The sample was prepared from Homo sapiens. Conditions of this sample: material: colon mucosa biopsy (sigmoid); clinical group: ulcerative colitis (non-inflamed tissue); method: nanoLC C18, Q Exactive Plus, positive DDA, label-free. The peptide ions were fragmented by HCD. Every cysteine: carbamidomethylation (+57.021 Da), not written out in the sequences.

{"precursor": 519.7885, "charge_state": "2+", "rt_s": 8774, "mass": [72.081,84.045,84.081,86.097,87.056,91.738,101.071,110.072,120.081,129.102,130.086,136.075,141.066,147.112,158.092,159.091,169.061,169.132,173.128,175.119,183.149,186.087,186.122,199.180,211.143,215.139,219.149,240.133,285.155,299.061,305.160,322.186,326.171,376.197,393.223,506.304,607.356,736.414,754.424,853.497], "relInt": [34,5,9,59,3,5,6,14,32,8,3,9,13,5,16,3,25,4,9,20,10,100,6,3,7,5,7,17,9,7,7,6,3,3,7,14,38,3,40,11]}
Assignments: b2 (186.09); imm L/I (86.10); y6 (754.42); y5 (607.36); imm V (72.08); imm F (120.08); b2-17 (169.06); y1 (175.12); a2 (158.09); y4 (506.30); y7 (853.50); b3 (285.16); y3 (393.22); y2-17 (305.16); y2 (322.19); internal TL (215.14); imm N (87.06); y6-18 (736.41); y3-17 (376.20)
Match: ANVFTLAFR
Confidence in the match: almost certain, 99%
Modifications: none; Chemical formula: C49H75N13O12; Error: -3.2 ppm; Organism: Homo sapiens; Neutral mass: 1037.562 Da; Order not fixed by the main ion series: A1-N2